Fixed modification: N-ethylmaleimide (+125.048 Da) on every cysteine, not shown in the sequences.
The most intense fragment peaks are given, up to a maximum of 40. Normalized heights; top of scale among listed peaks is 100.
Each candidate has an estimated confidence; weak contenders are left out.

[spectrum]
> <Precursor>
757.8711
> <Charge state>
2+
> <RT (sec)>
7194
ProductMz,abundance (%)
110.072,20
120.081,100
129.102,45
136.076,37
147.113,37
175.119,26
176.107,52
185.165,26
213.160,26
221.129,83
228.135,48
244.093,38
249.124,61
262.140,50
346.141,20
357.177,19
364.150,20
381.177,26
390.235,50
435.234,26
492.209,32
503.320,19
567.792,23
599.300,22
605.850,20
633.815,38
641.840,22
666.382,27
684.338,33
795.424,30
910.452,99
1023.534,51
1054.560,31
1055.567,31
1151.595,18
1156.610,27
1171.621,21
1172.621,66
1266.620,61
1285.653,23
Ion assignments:
147.113 y1 +K
262.140 y2 +D
390.235 y3 +K
503.320 y4 +I
666.382 y5 +Y
795.424 y6 +E
910.452 y7 +D
1023.534 y8 +I
1151.595 y9 +Q
1266.620 y10 +D
633.815 y10²⁺
684.338 y11²⁺ +T
249.124 b2 +FT
364.150 b3 +D
492.209 b4 +Q
129.102 y1-H2O
567.792 y9-NH3²⁺
346.141 b3-H2O
221.129 a2
244.093 internal DQ
357.177 internal DQI
120.081 immonium F
136.076 immonium Y
Leading candidate: FTDQIDEYIKDK - 99%
Modifications: none | Calculated mass: 1513.7300 Da | Precursor error: -1.6 ppm | Share of listed intensity explained: 66% | Bonds covered: 11 of 11 | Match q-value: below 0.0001 | Source protein: SD10334p (unc-45, Q960B1) | Location: 381-392 | Taxon: Drosophila melanogaster | Precursor neutral mass: 1513.728 Da | Order not shown by the fragments: none

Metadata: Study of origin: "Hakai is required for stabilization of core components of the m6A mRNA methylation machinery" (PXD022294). Species sampled: Drosophila melanogaster. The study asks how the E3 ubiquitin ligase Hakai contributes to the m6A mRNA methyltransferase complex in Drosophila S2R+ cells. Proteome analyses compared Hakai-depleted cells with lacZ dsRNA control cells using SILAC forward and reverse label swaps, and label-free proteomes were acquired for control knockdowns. Conditions of this sample: strain: S2R+; material: cells; genotype: control knockdown (lacZ dsRNA). Proteins were digested with trypsin. MS instrument: Q Exactive Plus | fragmentation: HCD.